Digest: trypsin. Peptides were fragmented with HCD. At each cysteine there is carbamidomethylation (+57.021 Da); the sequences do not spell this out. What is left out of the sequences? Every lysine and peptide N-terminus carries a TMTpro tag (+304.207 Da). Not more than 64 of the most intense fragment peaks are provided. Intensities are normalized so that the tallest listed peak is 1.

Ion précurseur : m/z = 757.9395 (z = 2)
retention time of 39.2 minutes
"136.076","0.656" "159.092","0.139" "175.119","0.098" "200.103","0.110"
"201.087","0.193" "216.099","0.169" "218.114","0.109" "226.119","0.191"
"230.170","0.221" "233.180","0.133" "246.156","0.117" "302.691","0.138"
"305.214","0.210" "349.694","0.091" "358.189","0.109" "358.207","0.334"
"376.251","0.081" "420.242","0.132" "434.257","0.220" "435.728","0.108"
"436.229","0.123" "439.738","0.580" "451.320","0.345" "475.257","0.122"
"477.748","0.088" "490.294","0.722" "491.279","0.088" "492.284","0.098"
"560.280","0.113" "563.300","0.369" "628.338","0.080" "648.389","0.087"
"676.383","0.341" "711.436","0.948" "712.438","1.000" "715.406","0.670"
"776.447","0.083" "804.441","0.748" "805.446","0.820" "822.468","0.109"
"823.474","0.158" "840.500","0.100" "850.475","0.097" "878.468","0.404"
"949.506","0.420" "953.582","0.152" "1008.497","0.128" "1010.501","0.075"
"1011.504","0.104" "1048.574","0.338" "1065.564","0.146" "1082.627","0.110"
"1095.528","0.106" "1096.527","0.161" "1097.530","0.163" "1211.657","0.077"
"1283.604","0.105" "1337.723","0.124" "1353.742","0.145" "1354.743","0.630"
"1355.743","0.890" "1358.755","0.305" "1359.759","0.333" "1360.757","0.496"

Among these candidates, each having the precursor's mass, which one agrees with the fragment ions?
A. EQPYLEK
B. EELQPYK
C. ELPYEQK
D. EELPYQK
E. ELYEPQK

B - EELQPYK. The counts of b and y ions that match are 2 for A, 6 for B, 2 for C, 4 for D and 2 for E.

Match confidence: probable
Annotation: 711.44 is y3+; 804.44 is b4+; 136.08 is imm(Y); 563.30 is b2+; 451.32 is y1+; 676.38 is b3+; 434.26 is b1+; 305.21 is tag ion; 822.47 is y4-NH3+; 648.39 is a3+; 776.45 is a4+